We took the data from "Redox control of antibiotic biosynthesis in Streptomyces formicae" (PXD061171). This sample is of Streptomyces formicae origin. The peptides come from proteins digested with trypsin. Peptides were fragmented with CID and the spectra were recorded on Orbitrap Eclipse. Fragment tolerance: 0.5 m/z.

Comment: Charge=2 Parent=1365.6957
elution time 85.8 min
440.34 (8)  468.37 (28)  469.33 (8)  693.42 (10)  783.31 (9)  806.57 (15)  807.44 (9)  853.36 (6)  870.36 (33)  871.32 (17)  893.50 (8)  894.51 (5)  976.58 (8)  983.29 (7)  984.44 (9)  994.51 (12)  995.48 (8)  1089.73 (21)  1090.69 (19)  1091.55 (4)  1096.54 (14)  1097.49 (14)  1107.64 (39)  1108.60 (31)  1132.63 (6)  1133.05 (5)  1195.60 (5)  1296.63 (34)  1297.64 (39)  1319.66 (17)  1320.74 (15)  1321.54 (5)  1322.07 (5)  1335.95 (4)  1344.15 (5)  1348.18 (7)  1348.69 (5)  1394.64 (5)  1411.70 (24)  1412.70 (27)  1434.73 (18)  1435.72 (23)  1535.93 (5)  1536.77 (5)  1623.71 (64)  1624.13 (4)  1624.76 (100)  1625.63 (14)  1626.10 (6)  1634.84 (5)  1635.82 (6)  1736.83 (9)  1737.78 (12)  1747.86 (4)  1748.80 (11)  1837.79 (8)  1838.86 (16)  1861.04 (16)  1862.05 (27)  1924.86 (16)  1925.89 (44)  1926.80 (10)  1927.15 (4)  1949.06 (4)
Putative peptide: [+304.2071]-YPQISTLPDDTVLISGGSEDYR
Assignment confidence: 0.99
Other possibilities: n/a
PTMs: a TMTpro tag on the N-terminus; Formula: C114[13C]7H189N27[15N]2O42; Calculated monoisotopic mass: 2729.3720 Da; Mass error: +1.8 ppm; Share of listed intensity explained: 57%; Cleavages seen: 13 of 21; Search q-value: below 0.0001; Source protein: Putative secreted protein (KY5_2989, A0A291Q938); Protein positions: 448-469; Residues whose order the peaks leave open: P2-Q3, P8-D9, G16-R22
Fragment matches:
mz,ion
440.34,a1
468.37,b1
469.33,b1 M+1
693.42,b3
783.31,y7
806.57,b4
807.44,b4 M+1
853.36,y8-NH3
870.36,y8
871.32,y8 M+1
893.50,b5
894.51,b5 M+1
976.58,b6-H2O
994.51,b6
995.48,b6 M+1
1089.73,b7-H2O
1096.54,y10
1107.64,b7
1108.60,b7 M+1
1195.60,y11
1296.63,y12
1319.66,b9
1320.74,b9 M+1
1394.64,y13-NH3
1411.70,y13
1434.73,b10
1535.93,b11
1536.77,b11 M+1
1623.71,y15
1634.84,b12
1635.82,b12 M+1
1736.83,y16
1737.78,y16 M+1
1747.86,b13
1837.79,y17
1861.04,b14
1924.86,y18